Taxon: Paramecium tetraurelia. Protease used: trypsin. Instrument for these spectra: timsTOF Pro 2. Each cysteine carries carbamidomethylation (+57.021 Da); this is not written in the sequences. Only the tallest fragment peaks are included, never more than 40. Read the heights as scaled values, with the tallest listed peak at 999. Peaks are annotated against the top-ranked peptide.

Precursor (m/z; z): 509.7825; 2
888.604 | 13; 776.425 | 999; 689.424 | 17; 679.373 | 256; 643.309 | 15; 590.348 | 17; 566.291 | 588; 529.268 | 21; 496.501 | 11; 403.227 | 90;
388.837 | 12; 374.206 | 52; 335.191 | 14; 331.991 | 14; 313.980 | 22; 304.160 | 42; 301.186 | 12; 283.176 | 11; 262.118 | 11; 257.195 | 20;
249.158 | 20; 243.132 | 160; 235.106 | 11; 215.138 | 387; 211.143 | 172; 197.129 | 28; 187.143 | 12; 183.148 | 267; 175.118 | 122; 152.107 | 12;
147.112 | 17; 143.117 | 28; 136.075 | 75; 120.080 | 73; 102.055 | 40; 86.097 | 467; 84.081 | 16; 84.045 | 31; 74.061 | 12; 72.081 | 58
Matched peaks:
y1+ +R	175.118
y2+ +E	304.160
y3+ +V	403.227
y4+ +Y	566.291
y5+ +L	679.373
y6+ +P	776.425
b2+ +LE	243.132
a2+	215.138
int(PL-CO)	183.148
int(PL)	211.143
int(PLY)	374.206
Imm-V	72.081
Imm-E-H2O	84.045
Imm-L/I	86.097
Imm-E	102.055
Imm-Y	136.075
Suggested sequence: LEPLYVER
Probability: 99%
Other contenders: none found
Formula: C47H75N11O14 | Calculated monoisotopic mass: 1017.5495 Da | Mass error: +0.9 ppm | Intensity explained: 90% | Order taken from the database: L1-E2